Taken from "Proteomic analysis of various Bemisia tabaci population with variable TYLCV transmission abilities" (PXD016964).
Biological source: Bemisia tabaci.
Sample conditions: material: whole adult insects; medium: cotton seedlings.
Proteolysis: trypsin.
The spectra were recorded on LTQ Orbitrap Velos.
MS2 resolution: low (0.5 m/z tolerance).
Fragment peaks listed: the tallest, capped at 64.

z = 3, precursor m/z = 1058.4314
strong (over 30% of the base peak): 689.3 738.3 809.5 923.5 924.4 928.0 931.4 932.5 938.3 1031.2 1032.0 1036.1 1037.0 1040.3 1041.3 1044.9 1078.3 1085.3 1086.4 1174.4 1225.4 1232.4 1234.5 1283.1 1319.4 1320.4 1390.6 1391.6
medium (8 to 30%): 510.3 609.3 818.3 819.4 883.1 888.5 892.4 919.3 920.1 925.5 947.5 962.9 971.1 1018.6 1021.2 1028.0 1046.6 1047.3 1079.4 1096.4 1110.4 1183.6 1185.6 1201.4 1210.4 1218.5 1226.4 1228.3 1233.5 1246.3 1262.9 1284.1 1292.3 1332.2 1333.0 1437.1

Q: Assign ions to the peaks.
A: 510.3 = y4, 609.3 = y5, 738.3 = y6, 809.5 = y7, 892.4 = b14^2 or y15^2, 928.0 = b15^2, 938.3 = y8, 1040.3 = y17^2, 1044.9 = b17^2, 1085.3 = y9, 1086.4 = y9 isotope, 1218.5 = b20^2, 1232.4 = y10, 1233.5 = y10 isotope, 1234.5 = y20^2, 1283.1 = b21^2, 1319.4 = y11, 1320.4 = y11 isotope, 1333.0 = b22^2, 1390.6 = y12, 1391.6 = y12 isotope, 1437.1 = y23^2

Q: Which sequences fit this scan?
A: QGDYKNPEYFC[Methylthio]YNDASFFEAEVEM[Oxidation]SK [0.99]

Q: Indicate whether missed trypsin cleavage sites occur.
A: Missed after K5; count 1.

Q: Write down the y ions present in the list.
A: y4, y5, y6, y7, y8, y9, y10, y11, y12, y17, y20 and y23.